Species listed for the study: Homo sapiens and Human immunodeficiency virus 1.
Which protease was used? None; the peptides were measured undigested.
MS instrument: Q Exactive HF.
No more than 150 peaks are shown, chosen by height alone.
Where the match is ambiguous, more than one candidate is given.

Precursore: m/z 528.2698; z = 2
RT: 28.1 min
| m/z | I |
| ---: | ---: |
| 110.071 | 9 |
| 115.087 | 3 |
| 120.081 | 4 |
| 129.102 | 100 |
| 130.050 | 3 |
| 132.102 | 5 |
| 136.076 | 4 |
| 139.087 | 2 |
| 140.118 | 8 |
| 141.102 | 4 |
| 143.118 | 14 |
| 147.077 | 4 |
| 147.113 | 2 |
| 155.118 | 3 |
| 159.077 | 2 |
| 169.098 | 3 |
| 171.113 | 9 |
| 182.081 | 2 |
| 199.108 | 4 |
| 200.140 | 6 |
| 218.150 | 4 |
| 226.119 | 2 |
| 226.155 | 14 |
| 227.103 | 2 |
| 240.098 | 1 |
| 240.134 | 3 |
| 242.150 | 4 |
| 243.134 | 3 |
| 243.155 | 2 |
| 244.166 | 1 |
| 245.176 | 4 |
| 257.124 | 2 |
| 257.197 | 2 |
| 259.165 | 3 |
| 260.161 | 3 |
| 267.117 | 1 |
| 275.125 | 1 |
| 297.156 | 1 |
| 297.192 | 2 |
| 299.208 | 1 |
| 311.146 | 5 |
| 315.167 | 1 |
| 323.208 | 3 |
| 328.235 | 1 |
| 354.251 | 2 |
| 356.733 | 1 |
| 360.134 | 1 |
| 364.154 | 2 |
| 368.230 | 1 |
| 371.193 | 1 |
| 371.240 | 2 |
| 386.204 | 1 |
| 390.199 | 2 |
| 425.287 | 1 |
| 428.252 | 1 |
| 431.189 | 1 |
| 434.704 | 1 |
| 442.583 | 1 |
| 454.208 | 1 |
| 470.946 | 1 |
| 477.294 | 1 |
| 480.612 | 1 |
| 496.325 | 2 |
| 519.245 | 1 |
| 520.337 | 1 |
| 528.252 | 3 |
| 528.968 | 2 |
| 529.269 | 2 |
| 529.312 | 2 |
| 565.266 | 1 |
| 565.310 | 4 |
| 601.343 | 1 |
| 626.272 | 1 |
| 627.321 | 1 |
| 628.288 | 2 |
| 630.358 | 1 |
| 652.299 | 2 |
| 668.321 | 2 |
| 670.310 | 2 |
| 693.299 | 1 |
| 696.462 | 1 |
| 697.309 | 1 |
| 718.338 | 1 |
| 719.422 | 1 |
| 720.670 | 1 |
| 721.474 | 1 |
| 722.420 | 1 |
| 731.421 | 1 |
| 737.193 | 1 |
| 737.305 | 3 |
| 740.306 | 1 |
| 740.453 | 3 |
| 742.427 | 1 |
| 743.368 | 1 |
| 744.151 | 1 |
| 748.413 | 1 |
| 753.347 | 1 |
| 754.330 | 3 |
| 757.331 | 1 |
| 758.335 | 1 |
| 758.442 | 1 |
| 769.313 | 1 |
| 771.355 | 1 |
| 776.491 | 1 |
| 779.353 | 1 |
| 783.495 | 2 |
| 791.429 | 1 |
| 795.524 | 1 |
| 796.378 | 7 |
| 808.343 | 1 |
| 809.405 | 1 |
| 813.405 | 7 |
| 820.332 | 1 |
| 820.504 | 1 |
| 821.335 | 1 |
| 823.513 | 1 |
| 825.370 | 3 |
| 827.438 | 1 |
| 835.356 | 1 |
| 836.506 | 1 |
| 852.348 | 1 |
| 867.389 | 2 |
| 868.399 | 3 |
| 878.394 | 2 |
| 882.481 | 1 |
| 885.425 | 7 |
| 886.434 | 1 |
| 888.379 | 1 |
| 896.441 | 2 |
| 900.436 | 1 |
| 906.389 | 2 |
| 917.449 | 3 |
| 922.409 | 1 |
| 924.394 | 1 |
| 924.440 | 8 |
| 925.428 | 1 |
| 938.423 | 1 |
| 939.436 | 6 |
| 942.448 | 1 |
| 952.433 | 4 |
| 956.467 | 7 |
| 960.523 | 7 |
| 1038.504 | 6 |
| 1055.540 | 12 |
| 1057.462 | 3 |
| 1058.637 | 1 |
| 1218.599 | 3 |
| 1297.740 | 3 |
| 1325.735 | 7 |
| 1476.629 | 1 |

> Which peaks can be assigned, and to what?
y(1) at 132.102, y(2) at 260.161, y(5) at 628.288, y(6) at 757.331, y(7) at 885.425, y(8) at 956.467, b(2) at 171.113, b(3) at 299.208, b(4) at 428.252, b(5) at 565.310, b(6) at 668.321, b(7) at 796.378, b(8) at 924.440, y(2)-H2O at 242.150, y(2)-NH3 at 243.134, y(3)-NH3 at 371.193, y(6)-NH3 at 740.306, y(7)-NH3 at 868.399, y(7)-NH3++ at 434.704, y(8)-NH3 at 939.436, b(7)-NH3 at 779.353, b(8)-NH3++ at 454.208, a(2) at 143.118, a(8) at 896.441, int(CQQ) at 360.134, immonium H at 110.071, y(6) isotope at 758.335, y(7) isotope at 886.434

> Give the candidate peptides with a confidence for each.
1) VAKEHCQQL, 99%

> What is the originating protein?
Exocyst complex component 8 (EXOC8, Q8IYI6, Homo sapiens), residues 524 to 532.

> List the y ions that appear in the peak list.
y1, y2, y5, y6, y7 and y8.

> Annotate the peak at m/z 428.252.
That's b(4) at m/z 428.252, in other words the first 4 residues (VAKE), charge 1+.